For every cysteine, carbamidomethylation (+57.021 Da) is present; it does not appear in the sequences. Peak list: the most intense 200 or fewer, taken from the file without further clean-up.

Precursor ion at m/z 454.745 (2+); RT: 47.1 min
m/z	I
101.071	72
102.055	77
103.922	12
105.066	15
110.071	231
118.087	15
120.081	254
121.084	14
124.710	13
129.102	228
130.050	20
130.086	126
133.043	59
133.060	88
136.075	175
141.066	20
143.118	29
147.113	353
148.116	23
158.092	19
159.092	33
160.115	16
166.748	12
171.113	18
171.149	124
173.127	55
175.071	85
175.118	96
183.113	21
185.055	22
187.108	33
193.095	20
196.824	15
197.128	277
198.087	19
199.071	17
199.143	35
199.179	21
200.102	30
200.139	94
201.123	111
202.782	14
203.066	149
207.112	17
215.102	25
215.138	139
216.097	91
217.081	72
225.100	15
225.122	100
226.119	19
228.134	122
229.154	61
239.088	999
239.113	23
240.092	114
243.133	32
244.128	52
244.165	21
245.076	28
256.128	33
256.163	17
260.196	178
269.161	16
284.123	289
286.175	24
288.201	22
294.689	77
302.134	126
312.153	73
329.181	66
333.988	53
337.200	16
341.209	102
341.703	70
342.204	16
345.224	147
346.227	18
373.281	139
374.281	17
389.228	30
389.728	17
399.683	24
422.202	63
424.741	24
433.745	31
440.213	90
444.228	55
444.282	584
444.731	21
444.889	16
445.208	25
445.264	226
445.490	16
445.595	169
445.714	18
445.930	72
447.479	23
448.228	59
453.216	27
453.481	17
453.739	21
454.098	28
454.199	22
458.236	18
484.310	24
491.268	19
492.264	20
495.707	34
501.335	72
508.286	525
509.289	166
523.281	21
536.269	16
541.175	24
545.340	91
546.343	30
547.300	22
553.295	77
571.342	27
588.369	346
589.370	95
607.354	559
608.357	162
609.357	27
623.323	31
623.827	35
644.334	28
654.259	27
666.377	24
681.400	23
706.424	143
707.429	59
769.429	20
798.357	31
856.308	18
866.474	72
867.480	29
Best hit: DSVVYGLR
Assignment confidence: 99%
Next best: none
Mods: none
Theoretical neutral mass: 907.4763 Da
Cleavages seen: 6 of 7
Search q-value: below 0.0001
Precursor neutral mass: 907.475 Da
Order taken from the database: D1-S2
Peak assignments: y1 = 175.118, y2 = 288.201, y3 = 345.224, y4 = 508.286, y5 = 607.354, y6 = 706.424, b2 = 203.066, b3 = 302.134, y1-NH3 = 158.092, b2-H2O = 185.055, b3-H2O = 284.123, a2 = 175.071, internal SVV = 286.175, immonium Y = 136.075, y3+i = 346.227, y4+i = 509.289, y5+i = 608.357, y5+2i = 609.357, y6+i = 707.429

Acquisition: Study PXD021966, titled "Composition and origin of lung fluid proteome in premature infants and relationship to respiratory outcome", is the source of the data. Sample source (organism): Homo sapiens. Sample conditions: material: tracheal aspirate; clinical group: intubated premature infant with lung injury. Proteins were subjected to digestion with trypsin. The fragmentation method was HCD, and the measurements were made on Q Exactive.